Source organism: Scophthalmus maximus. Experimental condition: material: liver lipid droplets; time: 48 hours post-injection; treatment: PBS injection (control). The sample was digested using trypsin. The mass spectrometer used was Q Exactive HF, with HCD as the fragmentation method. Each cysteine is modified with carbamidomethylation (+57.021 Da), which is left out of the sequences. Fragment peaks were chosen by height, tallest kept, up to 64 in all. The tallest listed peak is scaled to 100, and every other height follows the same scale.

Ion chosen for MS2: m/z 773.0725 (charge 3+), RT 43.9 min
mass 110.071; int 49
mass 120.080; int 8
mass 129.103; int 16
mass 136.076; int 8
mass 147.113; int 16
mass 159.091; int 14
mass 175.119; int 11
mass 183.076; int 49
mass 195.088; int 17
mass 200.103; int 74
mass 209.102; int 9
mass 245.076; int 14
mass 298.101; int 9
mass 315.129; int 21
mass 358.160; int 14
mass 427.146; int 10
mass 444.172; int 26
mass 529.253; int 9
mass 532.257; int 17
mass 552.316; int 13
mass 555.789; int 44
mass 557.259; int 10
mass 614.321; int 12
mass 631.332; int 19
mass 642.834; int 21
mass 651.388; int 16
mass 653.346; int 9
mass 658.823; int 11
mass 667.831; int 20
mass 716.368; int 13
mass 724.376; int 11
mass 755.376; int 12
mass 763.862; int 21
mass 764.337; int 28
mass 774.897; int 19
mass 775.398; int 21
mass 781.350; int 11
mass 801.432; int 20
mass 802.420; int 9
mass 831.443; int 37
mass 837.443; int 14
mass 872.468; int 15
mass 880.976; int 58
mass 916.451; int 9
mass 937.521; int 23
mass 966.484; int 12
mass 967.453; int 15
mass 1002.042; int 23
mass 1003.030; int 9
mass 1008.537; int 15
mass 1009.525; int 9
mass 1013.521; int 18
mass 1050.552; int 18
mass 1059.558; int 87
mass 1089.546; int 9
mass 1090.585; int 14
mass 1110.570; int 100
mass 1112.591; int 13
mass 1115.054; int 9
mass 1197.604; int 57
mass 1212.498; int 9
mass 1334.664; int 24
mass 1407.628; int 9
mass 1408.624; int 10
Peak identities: 1110.570 y10; 1059.558 y19 2+; 200.103 b2; 880.976 y16 2+; 1197.604 y11; 183.076 b2-NH3; 110.071 immonium H; 555.789 y10 2+; 831.443 y15 2+; 444.172 b4; 1334.664 y12; 937.521 y17 2+; 1002.042 y18 2+; 315.129 b3; 775.398 y14 2+ isotope; 667.831 y12 2+; 801.432 y7; 774.897 y14 2+; 631.332 y5; 1013.521 y9; 1050.552 y19-H2O 2+; 195.088 internal GH; 532.257 y4; 872.468 y16-NH3 2+; 245.076 internal DE; 358.160 internal DEI; 658.823 y12-H2O 2+; 724.376 y13 2+; 175.119 y1; 557.259 b5; 427.146 b4-NH3; 916.451 y8; 298.101 b3-NH3; 1115.054 y20-NH3 2+; 136.076 immonium Y
Sequence: AQDEIVLTLHSPPDAVVGHYR
Confidence: 99%
Alternative assignments: none found
Calculated monoisotopic mass: 2316.1862 Da | Matched intensity: 72% | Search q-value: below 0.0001 | Observed mass: 2316.196 Da | Order not fixed by the main ion series: A1-Q2, A15-V16, G18-Y20